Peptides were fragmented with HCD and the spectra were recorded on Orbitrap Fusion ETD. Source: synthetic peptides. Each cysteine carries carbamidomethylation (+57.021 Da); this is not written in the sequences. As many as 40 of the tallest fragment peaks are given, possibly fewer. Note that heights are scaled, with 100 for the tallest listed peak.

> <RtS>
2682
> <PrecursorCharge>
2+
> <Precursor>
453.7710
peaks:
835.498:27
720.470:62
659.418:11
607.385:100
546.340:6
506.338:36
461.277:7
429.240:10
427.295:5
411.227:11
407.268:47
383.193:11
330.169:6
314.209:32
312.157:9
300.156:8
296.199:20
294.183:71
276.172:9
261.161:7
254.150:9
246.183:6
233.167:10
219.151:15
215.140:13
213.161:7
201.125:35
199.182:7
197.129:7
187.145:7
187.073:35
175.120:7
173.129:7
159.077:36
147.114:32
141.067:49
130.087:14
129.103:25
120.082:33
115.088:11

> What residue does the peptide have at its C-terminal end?
K (lysine).

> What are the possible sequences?
ADITVLFK
Confidence: 99%

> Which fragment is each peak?
147.114: y1
294.183: y2
407.268: y3
506.338: y4
607.385: y5
720.470: y6
835.498: y7
187.073: b2
300.156: b3
129.103: y1-H2O
130.087: y1-NH3
276.172: y2-H2O
383.193: b4-H2O
159.077: a2
173.129: internal TV-CO
187.145: internal IT-CO
197.129: internal IT-H2O
201.125: internal TV
213.161: internal VL
215.140: internal IT
233.167: internal LF-CO
261.161: internal LF
296.199: internal ITV-H2O
312.157: internal DIT-H2O
314.209: internal ITV
330.169: internal DIT
427.295: internal ITVL
429.240: internal DITV
461.277: internal TVLF
120.082: imm F

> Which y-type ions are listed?
y1, y2, y3, y4, y5, y6 and y7.

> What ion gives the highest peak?
m/z 607.385 is y5: the last 5 residues (TVLFK), charge 1+.

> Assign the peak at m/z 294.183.
The peak at m/z 294.183 is the ion y2, which here means the last 2 residues (FK), charge 1+.

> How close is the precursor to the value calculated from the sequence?
Against the calculated m/z of 453.7684, the error is +5.8 ppm.